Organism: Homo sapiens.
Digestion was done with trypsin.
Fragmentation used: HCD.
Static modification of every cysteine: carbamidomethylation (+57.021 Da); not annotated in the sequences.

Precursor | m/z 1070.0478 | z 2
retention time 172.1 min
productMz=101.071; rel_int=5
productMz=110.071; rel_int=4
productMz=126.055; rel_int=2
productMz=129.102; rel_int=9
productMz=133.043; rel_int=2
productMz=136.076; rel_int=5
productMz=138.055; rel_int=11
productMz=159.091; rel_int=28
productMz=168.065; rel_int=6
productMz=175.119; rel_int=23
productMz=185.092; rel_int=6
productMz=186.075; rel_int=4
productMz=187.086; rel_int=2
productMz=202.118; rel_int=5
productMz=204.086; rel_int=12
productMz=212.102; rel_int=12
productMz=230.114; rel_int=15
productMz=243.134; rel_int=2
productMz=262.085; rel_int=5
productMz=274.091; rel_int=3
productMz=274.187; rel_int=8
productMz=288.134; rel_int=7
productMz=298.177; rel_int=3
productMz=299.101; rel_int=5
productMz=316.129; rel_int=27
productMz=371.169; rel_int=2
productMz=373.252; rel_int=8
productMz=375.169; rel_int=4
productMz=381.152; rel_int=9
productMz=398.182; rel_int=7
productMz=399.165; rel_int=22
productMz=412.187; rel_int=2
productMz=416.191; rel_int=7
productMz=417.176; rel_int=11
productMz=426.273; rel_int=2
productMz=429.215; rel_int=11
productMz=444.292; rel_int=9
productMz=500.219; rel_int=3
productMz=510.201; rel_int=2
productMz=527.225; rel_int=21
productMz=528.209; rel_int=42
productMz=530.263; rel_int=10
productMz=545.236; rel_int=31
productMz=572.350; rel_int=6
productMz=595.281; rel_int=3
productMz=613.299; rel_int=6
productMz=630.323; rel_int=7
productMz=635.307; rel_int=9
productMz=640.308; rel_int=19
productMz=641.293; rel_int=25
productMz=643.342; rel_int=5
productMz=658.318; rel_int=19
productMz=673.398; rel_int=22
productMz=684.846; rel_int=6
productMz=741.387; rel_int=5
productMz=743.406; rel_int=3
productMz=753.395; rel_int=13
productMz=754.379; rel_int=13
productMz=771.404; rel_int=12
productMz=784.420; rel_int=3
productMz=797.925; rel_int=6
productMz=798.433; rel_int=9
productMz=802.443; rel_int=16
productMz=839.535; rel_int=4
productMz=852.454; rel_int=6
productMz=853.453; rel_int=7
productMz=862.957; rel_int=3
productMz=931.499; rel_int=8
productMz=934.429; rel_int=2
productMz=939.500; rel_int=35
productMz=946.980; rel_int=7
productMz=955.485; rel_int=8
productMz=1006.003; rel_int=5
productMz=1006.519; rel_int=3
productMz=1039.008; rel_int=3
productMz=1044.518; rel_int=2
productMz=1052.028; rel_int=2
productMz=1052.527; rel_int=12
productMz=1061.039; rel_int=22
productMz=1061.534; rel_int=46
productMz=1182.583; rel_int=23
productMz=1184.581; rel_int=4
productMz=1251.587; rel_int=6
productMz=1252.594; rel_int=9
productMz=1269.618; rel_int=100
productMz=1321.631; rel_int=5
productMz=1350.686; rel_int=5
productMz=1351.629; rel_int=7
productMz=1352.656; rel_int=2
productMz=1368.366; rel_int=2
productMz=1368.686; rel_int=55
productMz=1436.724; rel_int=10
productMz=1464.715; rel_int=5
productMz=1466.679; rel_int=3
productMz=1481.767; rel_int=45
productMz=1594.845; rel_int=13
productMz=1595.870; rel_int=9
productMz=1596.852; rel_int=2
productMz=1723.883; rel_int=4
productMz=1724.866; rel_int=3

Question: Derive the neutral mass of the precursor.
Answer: 2138.081 Da = 2 × (m/z − 1.00728).

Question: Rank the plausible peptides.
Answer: QTWEILVSNEHETQAVVR (0.99)

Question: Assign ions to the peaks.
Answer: 101.071 a1 | 110.071 imm. H | 159.091 imm. W | 175.119 y1 | 202.118 a2 | 212.102 b2-H2O | 230.114 b2 | 243.134 int EI | 274.187 y2 | 288.134 int TW | 316.129 int WE | 373.252 y3 | 381.152 int NEH | 398.182 b3-H2O | 399.165 b3-NH3 | 416.191 b3 | 417.176 int TWE | 429.215 int WEI | 444.292 y4 | 527.225 b4-H2O | 528.209 b4-NH3 | 530.263 int TWEI | 545.236 b4 | 572.350 y5 | 630.323 a5 | 635.307 y11²⁺ | 640.308 b5-H2O | 641.293 b5-NH3 | 658.318 b5 | 673.398 y6 | 684.846 y12²⁺ | 741.387 y13²⁺ | 743.406 a6 | 753.395 b6-H2O | 754.379 b6-NH3 | 771.404 b6 | 784.420 y7-H2O | 797.925 y14²⁺ | 798.433 y14²⁺ 13C | 802.443 y7 | 852.454 b7-H2O | 853.453 b7-NH3 | 939.500 y8 | 946.980 y16-NH3²⁺ | 955.485 y16²⁺ | 1006.003 y17²⁺ | 1061.039 prec-H2O²⁺ | 1061.534 prec-NH3²⁺ | 1182.583 y10 | 1251.587 y11-H2O | 1252.594 y11-NH3 | 1269.618 y11 | 1350.686 y12-H2O | 1368.686 y12 | 1466.679 b12 | 1481.767 y13 | 1594.845 y14 | 1723.883 y15